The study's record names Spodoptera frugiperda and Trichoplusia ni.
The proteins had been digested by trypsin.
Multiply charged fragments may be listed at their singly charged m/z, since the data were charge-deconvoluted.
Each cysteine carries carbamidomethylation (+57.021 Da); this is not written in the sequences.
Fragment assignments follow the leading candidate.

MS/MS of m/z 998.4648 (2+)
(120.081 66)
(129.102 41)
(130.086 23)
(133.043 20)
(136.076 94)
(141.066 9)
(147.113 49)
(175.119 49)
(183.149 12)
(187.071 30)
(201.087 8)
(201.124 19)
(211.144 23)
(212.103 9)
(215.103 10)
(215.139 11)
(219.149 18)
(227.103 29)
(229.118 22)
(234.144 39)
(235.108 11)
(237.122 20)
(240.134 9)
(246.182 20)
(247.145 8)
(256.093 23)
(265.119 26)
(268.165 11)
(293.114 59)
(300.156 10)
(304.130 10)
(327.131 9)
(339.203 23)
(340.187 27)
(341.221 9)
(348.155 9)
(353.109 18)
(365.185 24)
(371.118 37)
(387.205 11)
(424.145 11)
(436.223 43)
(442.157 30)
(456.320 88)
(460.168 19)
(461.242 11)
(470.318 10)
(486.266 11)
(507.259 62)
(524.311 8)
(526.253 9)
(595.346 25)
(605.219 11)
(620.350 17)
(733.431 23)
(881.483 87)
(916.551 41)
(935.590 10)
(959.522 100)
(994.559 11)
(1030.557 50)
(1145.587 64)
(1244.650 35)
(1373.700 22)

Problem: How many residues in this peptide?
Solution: A total of 19 residues.

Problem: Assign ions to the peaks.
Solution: 147.113 (y1 +K) | 234.144 (y2 +S) | 365.185 (y3 +M) | 436.223 (y4 +A) | 507.259 (y5 +A) | 733.431 (y7 +LL) | 959.522 (y9 +PE) | 1030.557 (y10 +A) | 1145.587 (y11 +D) | 1244.650 (y12 +V) | 1373.700 (y13 +E) | 187.071 (b2 +AD) | 460.168 (b5 +DGT) | 129.102 (y1-H2O) | 130.086 (y1-NH3) | 348.155 (y3-NH3) | 442.157 (b5-H2O) | 605.219 (b6-H2O) | 201.124 (EV-CO internal) | 215.103 (VD internal) | 227.103 (PE internal) | 229.118 (EV internal) | 237.122 (TY-CO internal) | 265.119 (TY internal) | 293.114 (YE internal) | 340.187 (PEL internal) | 387.205 (LAAM internal) | 524.311 (PELLA internal) | 595.346 (PELLAA internal) | 136.076 (Y immonium)

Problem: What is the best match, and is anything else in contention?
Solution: ADDGTYEVDAPELLAAMSK
Reliability: 99%

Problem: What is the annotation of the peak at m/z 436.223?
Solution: The identity of the m/z 436.223 peak is y4: the last 4 residues (AMSK), charge 1+.

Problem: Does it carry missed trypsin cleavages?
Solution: No, none.

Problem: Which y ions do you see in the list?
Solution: y1, y2, y3, y4, y5, y7, y9, y10, y11, y12 and y13.

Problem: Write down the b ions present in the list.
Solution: b2 and b5.